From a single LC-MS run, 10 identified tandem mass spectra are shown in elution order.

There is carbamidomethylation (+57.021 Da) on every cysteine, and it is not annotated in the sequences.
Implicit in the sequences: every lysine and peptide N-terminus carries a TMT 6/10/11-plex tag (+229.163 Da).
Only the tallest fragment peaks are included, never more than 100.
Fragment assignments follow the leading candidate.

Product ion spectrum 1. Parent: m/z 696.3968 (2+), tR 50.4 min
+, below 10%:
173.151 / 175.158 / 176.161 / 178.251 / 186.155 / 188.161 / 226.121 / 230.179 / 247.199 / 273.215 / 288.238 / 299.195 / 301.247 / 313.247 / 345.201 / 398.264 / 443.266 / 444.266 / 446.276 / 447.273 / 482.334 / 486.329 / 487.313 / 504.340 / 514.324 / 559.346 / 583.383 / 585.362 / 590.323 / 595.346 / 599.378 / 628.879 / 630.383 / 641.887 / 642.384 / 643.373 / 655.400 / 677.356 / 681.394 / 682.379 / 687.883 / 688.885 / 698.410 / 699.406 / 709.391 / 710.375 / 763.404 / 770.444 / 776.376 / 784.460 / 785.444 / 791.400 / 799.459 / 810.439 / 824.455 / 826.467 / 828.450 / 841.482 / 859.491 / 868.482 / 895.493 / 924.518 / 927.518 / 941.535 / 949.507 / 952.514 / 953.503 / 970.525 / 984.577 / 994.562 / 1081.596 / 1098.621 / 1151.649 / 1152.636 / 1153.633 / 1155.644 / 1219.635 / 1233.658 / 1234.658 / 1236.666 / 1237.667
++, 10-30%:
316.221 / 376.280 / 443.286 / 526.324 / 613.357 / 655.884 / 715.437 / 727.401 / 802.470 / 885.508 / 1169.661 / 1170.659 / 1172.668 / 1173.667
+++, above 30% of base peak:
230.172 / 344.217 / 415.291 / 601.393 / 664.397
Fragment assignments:
intact tag	230.172
a1	316.221
b1	344.217
y1	376.280
a2	415.291
b2	443.286
y2-H2O	486.329
y2-NH3	487.313
y2	504.340
b3-CH4SO	526.324
y3-H2O	583.383
b3	590.323
y3	601.393
b4-CH4SO	613.357
p-CH4SO^2	664.397
b4	677.356
p-NH3^2	687.883
y4-NH3	698.410
y4	715.437
b5-CH4SO	727.401
a5	763.404
y5-H2O	784.460
y5-NH3	785.444
b5	791.400
y5	802.470
b6-CH4SO	824.455
y6-CH4SO	885.508
y6	949.507
b7-CH4SO	952.514
y7-CH4SO	984.577
Possible identities:
1. NVM[+15.9949]SNPQK (firm)
Molecular formula: C53[13C]8H104N14[15N]2O18S | Bond coverage: 7 of 7 | From protein: Uncharacterized protein (Dhaf_2923, B8FYM3) | Position in protein: 288-295 | Protein's organism: Desulfitobacterium hafniense | Order not shown by the fragments: none

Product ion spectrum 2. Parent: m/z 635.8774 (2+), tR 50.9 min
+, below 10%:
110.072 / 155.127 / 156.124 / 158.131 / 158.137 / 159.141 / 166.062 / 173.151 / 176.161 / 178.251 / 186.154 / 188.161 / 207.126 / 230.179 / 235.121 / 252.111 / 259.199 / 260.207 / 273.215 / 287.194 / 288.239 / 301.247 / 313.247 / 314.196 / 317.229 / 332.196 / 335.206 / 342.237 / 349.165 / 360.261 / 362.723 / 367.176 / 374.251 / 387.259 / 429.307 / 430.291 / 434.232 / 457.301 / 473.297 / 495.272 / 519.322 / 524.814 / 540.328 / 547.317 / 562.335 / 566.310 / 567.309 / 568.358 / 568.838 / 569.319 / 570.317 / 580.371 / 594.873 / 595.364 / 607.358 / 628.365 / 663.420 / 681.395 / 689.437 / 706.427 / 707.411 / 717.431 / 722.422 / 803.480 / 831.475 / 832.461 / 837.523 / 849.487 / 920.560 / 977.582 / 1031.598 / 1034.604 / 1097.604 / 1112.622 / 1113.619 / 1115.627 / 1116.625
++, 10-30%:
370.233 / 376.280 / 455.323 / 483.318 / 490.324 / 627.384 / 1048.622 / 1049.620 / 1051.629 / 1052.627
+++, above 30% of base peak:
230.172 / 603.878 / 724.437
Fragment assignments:
immonium H	110.072
intact tag	230.172
a1	259.199
b1	287.194
int. PHN	349.165
y4^2	362.723
b2-CH4SO	370.233
y1	376.280
b2	434.232
y2-NH3	473.297
b3-CH4SO	483.318
y2	490.324
a3	519.322
b3	547.317
b4-CH4SO	580.371
p-CH4SO^2	603.878
y3	627.384
y4-H2O	706.427
y4-NH3	707.411
b5-CH4SO	717.431
y4	724.437
b6-CH4SO	831.475
y5	837.523
y6-CH4SO	920.560
Possible identities:
1. GM[+15.9949]LPHNK (firm)
Molecular formula: C50[13C]8H97N13[15N]2O14S | Bond coverage: 6 of 6 | From protein: Large ribosomal subunit protein uL13 (rplM, B8FW04) | Position in protein: 107-113 | Protein's organism: Desulfitobacterium hafniense | Order not shown by the fragments: none

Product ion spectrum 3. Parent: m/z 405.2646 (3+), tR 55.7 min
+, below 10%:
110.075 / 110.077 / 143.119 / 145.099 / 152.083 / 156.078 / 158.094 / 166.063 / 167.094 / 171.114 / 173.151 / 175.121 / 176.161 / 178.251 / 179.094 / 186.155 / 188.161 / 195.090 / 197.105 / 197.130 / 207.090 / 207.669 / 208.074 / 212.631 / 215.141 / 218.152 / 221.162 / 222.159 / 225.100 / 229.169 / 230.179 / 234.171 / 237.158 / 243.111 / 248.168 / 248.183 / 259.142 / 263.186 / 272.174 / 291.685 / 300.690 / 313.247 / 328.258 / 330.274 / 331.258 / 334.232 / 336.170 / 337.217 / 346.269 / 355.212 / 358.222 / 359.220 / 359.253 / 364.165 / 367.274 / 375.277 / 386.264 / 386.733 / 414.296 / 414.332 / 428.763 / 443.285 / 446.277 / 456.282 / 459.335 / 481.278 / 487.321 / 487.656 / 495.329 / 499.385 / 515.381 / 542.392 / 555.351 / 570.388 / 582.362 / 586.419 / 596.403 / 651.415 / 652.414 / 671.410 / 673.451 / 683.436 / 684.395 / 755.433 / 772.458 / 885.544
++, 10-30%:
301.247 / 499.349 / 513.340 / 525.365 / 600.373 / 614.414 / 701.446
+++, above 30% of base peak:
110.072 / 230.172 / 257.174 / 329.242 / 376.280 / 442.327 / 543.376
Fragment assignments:
immonium H	110.072
int. SH-CO	197.105
int. IT-H2O	197.130
int. SH-H2O	207.090
int. IT	215.141
int. SH	225.100
intact tag	230.172
y2^2	257.174
y3-H2O^2	291.685
y3^2	300.690
a1	301.247
b1	329.242
y1-NH3	359.253
y1	376.280
y5^2	386.733
a2	414.332
b2	442.327
y2-H2O	495.329
y2	513.340
a3	515.381
b3-H2O	525.365
b3	543.376
y3-H2O	582.362
a4	586.419
b4-H2O	596.403
y3	600.373
b4	614.414
y4	671.410
a5	673.451
b5-H2O	683.436
b5	701.446
y5-NH3	755.433
y5	772.458
y6	885.544
Possible identities:
1. VITASHK (firm)
Molecular formula: C49[13C]8H98N12[15N]2O14 | Bond coverage: 6 of 6 | From protein: GAF modulated sigma54 specific transcriptional regulator, Fis family (Dhaf_3148, B8G1B8) | Position in protein: 456-462 | Protein's organism: Desulfitobacterium hafniense | Order not shown by the fragments: none

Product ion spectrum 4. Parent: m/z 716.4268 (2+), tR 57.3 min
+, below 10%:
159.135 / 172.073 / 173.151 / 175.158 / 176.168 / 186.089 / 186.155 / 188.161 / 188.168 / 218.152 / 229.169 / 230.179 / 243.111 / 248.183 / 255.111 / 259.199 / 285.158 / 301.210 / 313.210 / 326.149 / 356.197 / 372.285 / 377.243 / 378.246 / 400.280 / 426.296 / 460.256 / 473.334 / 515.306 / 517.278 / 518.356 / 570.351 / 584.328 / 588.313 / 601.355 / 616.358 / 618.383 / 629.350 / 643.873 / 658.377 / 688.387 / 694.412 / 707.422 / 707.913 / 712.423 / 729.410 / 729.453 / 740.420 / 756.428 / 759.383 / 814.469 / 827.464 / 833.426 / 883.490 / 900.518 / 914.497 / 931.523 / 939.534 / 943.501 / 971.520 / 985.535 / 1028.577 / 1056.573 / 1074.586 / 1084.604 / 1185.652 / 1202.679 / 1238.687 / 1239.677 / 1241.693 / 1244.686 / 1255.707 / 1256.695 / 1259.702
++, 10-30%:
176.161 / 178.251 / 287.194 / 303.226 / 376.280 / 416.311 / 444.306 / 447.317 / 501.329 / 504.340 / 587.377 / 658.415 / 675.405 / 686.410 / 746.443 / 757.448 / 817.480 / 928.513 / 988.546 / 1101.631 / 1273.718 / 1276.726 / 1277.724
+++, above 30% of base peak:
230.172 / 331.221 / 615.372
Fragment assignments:
int. GN	172.073
int. NA	186.089
intact tag	230.172
int. GNA	243.111
int. IGN	285.158
a1	303.226
b1	331.221
int. IGNA	356.197
y1	376.280
a2	416.311
b2-H2O	426.296
b2	444.306
y2	447.317
a3	473.334
b3	501.329
y3	504.340
a4	587.377
y4-NH3	601.355
b4	615.372
y4	618.383
y5-NH3	658.377
a5	658.415
y5	675.405
b5	686.410
p-H2O^2	707.422
p-NH3^2	707.913
y6-NH3	729.410
a6	729.453
b6-NH3	740.420
y6	746.443
b6	757.448
b7	814.469
y7	817.480
a8	900.518
y8-NH3	914.497
b8	928.513
y8	931.523
y9-NH3	971.520
b9	985.535
y9	988.546
a10	1028.577
b10	1056.573
y10-NH3	1084.604
y10	1101.631
Possible identities:
1. TIGNAAGNGAK (firm)
Molecular formula: C55[13C]8H108N16[15N]2O19 | Bond coverage: 10 of 10 | From protein: Ferredoxin (Dhaf_3879, B8FSA7) | Position in protein: 563-573 | Protein's organism: Desulfitobacterium hafniense | Order not shown by the fragments: none

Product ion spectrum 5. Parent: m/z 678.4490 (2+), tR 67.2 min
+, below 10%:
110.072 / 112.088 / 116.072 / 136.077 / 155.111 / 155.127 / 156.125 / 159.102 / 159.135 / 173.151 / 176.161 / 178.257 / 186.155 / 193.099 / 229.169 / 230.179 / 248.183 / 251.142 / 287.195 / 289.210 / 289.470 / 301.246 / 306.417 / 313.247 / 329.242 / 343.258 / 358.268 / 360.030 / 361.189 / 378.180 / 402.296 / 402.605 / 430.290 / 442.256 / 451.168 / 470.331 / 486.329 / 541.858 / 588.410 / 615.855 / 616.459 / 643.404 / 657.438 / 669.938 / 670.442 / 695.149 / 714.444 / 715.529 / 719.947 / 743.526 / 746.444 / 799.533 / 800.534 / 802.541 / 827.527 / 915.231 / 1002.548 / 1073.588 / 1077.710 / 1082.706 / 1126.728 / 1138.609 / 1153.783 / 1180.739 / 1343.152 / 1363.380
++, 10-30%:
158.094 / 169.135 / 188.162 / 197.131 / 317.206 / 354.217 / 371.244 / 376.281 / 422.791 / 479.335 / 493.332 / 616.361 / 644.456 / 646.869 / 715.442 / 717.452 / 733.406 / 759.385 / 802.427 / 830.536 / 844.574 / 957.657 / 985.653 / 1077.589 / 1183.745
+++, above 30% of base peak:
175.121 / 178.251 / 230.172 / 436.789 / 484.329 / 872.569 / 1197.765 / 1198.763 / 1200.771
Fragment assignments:
immonium R-NH3	112.088
y1-NH3	158.094
y1	175.121
intact tag	230.172
b1	287.195
y3-NH3	354.217
y3	371.244
b4^2	436.789
y4	484.329
b5^2	493.332
b6^2	541.858
a2	616.459
b2	644.456
p-NH3^2	669.938
p-NH3^2 iso1	670.442
a3	715.529
b3	743.526
a4	844.574
b4	872.569
a5	957.657
b5	985.653
b6	1082.706
Possible identities:
1. GKVEIPVR (firm)
Molecular formula: C56[13C]8H112N14[15N]2O15 | Bond coverage: 7 of 7 | From protein: Nitrate reductase (napA, B8G227) | Position in protein: 701-708 | Protein's organism: Desulfitobacterium hafniense | Order not shown by the fragments: none

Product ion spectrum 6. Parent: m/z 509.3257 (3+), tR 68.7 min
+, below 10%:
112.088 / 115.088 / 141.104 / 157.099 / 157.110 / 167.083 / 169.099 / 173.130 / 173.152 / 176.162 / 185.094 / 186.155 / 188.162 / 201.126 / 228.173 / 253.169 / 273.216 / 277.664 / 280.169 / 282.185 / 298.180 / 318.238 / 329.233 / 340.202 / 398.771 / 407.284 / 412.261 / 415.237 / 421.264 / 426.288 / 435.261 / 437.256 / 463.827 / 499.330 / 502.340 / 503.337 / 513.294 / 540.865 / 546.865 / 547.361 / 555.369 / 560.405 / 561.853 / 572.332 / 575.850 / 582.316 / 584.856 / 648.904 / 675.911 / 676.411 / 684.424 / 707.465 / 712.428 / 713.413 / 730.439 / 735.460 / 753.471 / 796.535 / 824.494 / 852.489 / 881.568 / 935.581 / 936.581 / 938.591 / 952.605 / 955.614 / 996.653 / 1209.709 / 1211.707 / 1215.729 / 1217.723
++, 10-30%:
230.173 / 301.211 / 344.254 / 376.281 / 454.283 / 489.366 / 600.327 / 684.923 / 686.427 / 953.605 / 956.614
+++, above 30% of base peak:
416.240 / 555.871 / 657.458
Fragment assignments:
immonium R-NH3	112.088
int. PA-CO	141.104
int. PS-CO	157.099
int. PS-H2O	167.083
int. PA	169.099
int. SL-CO	173.130
int. PS	185.094
int. SL	201.126
intact tag	230.173
a1	273.216
int. PSL-H2O	280.169
int. PAL	282.185
int. PSL	298.180
b1	301.211
y4^2	329.233
y1	376.281
y5-NH3^2	398.771
y5^2	407.284
b2	416.240
b6^2	435.261
int. PSLR	454.283
y6^2	463.827
y2	489.366
b3	513.294
y8-H2O^2	546.865
y8-NH3^2	547.361
y8^2	555.871
y3	560.405
a4	572.332
b9^2	575.850
b4-H2O	582.316
b4	600.327
y4	657.458
b5	713.413
y5-NH3	796.535
b6-NH3	852.489
y7-NH3	996.653
Possible identities:
1. ADPSLRPALK (firm)
Molecular formula: C63[13C]8H122N16[15N]2O18 | Bond coverage: 9 of 9 | From protein: Small ribosomal subunit protein uS9 (rpsI, B8FW05) | Position in protein: 91-100 | Protein's organism: Desulfitobacterium hafniense | Order not shown by the fragments: none

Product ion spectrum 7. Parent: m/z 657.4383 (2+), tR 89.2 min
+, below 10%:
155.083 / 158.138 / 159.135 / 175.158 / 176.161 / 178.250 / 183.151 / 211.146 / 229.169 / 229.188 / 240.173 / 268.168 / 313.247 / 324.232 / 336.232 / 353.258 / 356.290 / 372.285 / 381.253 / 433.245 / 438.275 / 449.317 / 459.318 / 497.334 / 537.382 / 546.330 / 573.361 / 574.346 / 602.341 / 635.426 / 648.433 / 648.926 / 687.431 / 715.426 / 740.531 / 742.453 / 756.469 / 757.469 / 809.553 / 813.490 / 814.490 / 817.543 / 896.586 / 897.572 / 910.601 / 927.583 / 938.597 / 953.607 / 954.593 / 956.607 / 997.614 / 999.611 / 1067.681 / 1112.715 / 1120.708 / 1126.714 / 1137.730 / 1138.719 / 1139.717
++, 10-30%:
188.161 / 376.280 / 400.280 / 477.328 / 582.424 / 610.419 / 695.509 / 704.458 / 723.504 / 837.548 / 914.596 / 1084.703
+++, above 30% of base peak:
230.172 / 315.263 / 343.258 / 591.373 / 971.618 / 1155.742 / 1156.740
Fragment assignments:
int. GP	155.083
int. PL-CO	183.151
int. PL	211.146
intact tag	230.172
int. GPL	268.168
a1	315.263
int. PLI	324.232
b1	343.258
a2	372.285
y1	376.280
int. GPLI	381.253
b2	400.280
int. PLIN	438.275
y2-H2O	459.318
y2	477.328
b3	497.334
y3-H2O	573.361
y3-NH3	574.346
a4	582.424
y3	591.373
b4	610.419
p-H2O^2	648.433
p-NH3^2	648.926
y4-NH3	687.431
a5	695.509
y4	704.458
b5	723.504
a6	809.553
y5	817.543
b6	837.548
y6-H2O	896.586
y6-NH3	897.572
a7	910.601
y6	914.596
b7	938.597
y7-H2O	953.607
y7-NH3	954.593
y7	971.618
Possible identities:
1. LGPLINTK (firm)
Molecular formula: C55[13C]8H110N12[15N]2O15 | Bond coverage: 7 of 7 | From protein: FMN-binding domain protein (Dhaf_0738, B8FW16) | Position in protein: 376-383 | Protein's organism: Desulfitobacterium hafniense | Order not shown by the fragments: none

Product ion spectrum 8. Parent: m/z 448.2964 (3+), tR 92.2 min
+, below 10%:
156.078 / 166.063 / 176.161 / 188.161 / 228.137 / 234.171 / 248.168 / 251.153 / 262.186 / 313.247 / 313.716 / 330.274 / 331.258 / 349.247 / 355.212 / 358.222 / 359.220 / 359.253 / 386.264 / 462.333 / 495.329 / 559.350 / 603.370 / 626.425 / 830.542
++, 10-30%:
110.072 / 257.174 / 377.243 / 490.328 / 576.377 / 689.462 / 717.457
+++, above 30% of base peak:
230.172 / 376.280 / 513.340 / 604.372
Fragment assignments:
immonium H	110.072
int. LN	228.137
intact tag	230.172
int. IH	251.153
y2^2	257.174
y3^2	313.716
a1	349.247
y1-NH3	359.253
y1	376.280
b1	377.243
a2	462.333
b2	490.328
y2-H2O	495.329
y2	513.340
a3	576.377
b3	604.372
y3	626.425
a4	689.462
b4	717.457
b5	830.542
Possible identities:
1. FLNIIHK (firm)
Molecular formula: C59[13C]8H109N13[15N]2O13 | Bond coverage: 6 of 6 | From protein: histidine kinase (Dhaf_4049, B8FT43) | Position in protein: 269-275 | Protein's organism: Desulfitobacterium hafniense | Order not shown by the fragments: none

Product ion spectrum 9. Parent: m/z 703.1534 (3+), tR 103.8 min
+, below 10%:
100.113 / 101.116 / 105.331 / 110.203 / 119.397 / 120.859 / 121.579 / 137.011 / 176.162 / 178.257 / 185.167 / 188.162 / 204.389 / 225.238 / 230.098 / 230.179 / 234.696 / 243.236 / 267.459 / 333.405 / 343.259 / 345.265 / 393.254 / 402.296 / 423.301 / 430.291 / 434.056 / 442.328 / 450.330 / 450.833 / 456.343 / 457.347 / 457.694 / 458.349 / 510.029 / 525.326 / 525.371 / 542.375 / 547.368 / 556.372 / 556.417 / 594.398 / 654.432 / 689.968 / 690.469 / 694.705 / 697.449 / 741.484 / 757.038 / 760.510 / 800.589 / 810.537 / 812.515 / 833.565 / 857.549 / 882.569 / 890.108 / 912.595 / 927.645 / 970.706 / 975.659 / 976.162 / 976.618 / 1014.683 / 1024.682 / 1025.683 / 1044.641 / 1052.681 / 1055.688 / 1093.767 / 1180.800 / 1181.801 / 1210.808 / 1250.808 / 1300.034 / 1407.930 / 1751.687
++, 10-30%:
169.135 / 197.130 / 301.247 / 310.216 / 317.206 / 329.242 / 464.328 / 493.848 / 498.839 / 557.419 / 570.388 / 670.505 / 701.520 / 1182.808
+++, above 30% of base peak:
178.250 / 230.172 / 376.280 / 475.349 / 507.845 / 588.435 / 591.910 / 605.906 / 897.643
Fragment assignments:
int. PV-CO	169.135
int. PV	197.130
intact tag	230.172
a1	301.247
int. PVL	310.216
b1	329.242
y1	376.280
int. PVPV	393.254
int. PVLL	423.301
b2	442.328
b4^2	464.328
y2	475.349
b5-H2O^2	498.839
b5^2	507.845
b6-H2O^2	547.368
b6^2	556.372
b3	570.388
y3	588.435
b7^2	605.906
b8^2	654.432
y4	701.520
b10^2	760.510
y5	800.589
y11^2	833.565
y12^2	890.108
y6	897.643
b4	927.645
b5	1014.683
y8	1093.767
y9	1180.800
y9 iso1	1181.801
a7	1182.808
b7	1210.808
Possible identities:
1. VLQKSPVPVLLVK (firm)
Molecular formula: C92[13C]12H182N19[15N]3O22 | Bond coverage: 12 of 12 | From protein: UspA domain protein (Dhaf_0384, B8G1S8) | Position in protein: 130-142 | Protein's organism: Desulfitobacterium hafniense | Order not shown by the fragments: none

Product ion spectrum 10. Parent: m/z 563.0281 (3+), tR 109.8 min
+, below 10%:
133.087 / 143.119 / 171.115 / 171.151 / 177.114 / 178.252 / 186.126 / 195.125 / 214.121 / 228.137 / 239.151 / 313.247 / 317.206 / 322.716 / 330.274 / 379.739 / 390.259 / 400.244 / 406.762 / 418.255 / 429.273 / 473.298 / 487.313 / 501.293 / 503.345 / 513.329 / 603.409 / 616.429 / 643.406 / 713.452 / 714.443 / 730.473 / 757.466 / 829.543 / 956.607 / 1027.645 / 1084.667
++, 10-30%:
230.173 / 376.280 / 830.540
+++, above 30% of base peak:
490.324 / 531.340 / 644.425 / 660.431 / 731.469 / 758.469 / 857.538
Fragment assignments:
int. VA-CO	143.119
int. VA	171.115
int. NV-CO	186.126
int. NV	214.121
int. LN	228.137
intact tag	230.173
b1	317.206
y1	376.280
a2	390.259
b2-H2O	400.244
b2	418.255
y2-NH3	473.298
y2	490.324
a3	503.345
b3-H2O	513.329
b3	531.340
y3	603.409
a4	616.429
y4-NH3	643.406
b4	644.425
y4	660.431
y5-NH3	714.443
a5	730.473
y5	731.469
b5	758.469
a6	829.543
y6	830.540
b6	857.538
b7	956.607
b8	1027.645
b9	1084.667
Possible identities:
1. STLLNVVAGLNK (firm)
Molecular formula: C70[13C]8H137N17[15N]2O21 | Bond coverage: 11 of 11 | From protein: ABC transporter related (Dhaf_2657, B8FW71) | Position in protein: 48-59 | Protein's organism: Desulfitobacterium hafniense | Order not shown by the fragments: none

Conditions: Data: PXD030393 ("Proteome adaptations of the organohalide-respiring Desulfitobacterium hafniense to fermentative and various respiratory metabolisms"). The sample originates from Desulfitobacterium hafniense DCB-2. Experimental condition: strain: DCB-2; material: cells; extract: OFF-Gel peptide fraction; fraction: 12. Proteolysis was carried out with trypsin. Measured on Orbitrap Fusion Lumos (HCD).